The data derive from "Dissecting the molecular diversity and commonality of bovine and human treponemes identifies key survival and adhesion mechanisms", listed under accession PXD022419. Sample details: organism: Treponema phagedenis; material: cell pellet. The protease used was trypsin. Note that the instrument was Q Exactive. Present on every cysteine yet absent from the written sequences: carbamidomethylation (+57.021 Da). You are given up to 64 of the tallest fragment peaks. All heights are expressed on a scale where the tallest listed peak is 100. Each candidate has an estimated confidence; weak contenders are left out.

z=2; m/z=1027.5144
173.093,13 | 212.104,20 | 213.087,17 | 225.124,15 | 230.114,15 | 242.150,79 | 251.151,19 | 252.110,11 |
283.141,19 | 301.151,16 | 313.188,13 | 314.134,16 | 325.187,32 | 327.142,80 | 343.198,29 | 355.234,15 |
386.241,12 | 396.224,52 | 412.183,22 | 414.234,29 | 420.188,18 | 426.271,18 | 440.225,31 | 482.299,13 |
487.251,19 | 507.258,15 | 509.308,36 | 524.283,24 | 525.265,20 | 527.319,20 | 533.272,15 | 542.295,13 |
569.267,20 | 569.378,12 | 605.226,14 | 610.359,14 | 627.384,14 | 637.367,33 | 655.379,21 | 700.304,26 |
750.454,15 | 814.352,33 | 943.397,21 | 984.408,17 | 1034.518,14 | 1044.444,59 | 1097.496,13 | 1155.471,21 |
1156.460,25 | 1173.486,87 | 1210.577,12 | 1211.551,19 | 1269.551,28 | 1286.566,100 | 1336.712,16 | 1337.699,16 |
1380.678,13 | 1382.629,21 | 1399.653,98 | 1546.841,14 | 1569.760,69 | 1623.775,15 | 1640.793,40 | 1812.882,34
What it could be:
1. LQTAAGLLIETENMELHNG, 0.99
Modified residues: none; Chemical formula: C87H144N24O31S; Theoretical neutral mass: 2053.0150 Da; Mass error: -0.4 ppm; Bond coverage: 15 of 18; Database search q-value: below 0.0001; Source protein: Uncharacterized protein (FUT82_12870, A0A0B7GZW9); Location: 551-569
Peak identities: 173.093 (internal TA), 212.104 (internal QT-H2O), 225.124 (b2-NH3), 230.114 (internal QT), 242.150 (b2), 251.151 (internal LH), 252.110 (internal HN), 283.141 (internal QTA-H2O), 301.151 (internal QTA), 313.188 (internal AAGL), 325.187 (b3-H2O), 327.142 (y3), 343.198 (b3), 355.234 (internal AGLL), 386.241 (a4), 396.224 (b4-H2O), 414.234 (b4), 440.225 (y4), 524.283 (b6-H2O), 525.265 (b6-NH3), 542.295 (b6), 569.267 (y5), 627.384 (a7), 637.367 (b7-H2O), 655.379 (b7), 700.304 (y6), 750.454 (b8-H2O), 814.352 (y7), 943.397 (y8), 1044.444 (y9), 1155.471 (y10-H2O), 1156.460 (y10-NH3), 1173.486 (y10), 1269.551 (y11-NH3), 1286.566 (y11), 1336.712 (b13-H2O), 1337.699 (b13-NH3), 1382.629 (y12-NH3), 1399.653 (y12), 1569.760 (y14), 1623.775 (y15-NH3), 1640.793 (y15), 1812.882 (y17)